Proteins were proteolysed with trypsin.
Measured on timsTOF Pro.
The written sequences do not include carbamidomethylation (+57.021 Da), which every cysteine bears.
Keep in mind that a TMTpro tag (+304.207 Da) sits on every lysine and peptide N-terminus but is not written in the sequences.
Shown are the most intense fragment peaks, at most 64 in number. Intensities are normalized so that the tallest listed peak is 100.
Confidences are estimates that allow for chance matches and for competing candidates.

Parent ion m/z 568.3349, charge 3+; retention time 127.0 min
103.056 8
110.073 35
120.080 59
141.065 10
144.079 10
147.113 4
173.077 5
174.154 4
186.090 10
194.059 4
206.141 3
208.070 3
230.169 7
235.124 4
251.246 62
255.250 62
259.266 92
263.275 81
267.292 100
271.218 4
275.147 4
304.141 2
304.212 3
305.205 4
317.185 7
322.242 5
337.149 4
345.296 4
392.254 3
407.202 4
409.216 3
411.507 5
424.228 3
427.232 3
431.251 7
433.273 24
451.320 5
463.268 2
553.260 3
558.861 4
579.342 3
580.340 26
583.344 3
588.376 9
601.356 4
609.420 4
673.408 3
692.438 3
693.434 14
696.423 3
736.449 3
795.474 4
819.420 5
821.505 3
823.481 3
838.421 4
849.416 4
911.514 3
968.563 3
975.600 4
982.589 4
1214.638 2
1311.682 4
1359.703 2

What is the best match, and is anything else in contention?
QFLQFFHK 95%

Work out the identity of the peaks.
y1 +K at 451.320, y2 +H at 588.376, b1 +Q at 433.273, b2 +F at 580.340, b3 +L at 693.434, b5 +QF at 968.563, imm. H at 110.073, imm. F at 120.080

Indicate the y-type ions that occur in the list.
y1 and y2.

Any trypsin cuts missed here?
The peptide contains none.

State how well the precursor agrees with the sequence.
The theoretical value, m/z 568.3357, yields a relative error of -1.4 ppm.

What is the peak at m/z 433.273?
The annotation at m/z 433.273 is b1, which stands for the first residue (Q), charge 1+.